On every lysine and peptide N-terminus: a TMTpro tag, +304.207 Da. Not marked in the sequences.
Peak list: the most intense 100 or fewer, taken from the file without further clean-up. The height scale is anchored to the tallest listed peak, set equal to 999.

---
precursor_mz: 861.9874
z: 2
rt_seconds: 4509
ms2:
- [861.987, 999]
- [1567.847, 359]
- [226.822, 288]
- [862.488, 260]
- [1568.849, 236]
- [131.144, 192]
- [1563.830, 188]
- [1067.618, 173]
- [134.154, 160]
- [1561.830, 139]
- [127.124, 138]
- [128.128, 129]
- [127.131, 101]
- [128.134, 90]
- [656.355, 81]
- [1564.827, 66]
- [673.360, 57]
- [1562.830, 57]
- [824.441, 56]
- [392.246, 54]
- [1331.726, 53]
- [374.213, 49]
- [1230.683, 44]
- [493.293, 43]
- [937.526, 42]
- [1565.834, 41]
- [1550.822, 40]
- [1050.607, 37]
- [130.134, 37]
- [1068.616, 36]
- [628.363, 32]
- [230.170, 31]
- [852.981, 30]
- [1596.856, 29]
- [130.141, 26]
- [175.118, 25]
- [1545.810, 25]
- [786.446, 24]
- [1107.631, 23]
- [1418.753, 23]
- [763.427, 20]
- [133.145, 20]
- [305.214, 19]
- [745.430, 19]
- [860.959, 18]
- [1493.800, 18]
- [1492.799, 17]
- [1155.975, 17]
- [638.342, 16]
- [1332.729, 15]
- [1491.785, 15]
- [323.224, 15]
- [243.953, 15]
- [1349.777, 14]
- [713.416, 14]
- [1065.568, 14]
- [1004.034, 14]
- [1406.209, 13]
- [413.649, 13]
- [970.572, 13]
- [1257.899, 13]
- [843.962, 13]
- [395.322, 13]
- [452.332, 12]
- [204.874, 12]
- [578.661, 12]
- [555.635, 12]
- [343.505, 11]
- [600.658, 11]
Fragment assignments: reporter ion = 127.124 | reporter ion = 127.131 | reporter ion = 128.128 | reporter ion = 128.134 | reporter ion = 130.134 | reporter ion = 130.141 | reporter ion = 131.144 | reporter ion = 133.145 | reporter ion = 134.154 | y1 = 175.118 | tag ion = 305.214 | y3 = 374.213 | b1 = 392.246 | b2 = 493.293 | a3 = 628.363 | b3-H2O = 638.342 | b3 = 656.355 | y6 = 673.360 | y7 = 786.446 | b5 = 824.441 | precursor-H2O++ = 852.981 | precursor++ = 861.987 | precursor++ isotope = 862.488 | b6 = 937.526 | y9 = 970.572 | b7 = 1050.607 | y10 = 1067.618 | y10 isotope = 1068.616 | b8 = 1107.631 | y11 = 1230.683 | y12 = 1331.726 | y12 isotope = 1332.729
Suggested sequence: STYPALLGLEQAR, very high
Formula: C71[13C]7H128N18[15N]2O23
Precursor error: -2.0 ppm
Matched intensity: 62%
Cleavages seen: 10 of 12
Neutral mass: 1721.960 Da

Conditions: Protein digestion was performed with trypsin. The peptides were measured on Orbitrap Fusion Lumos.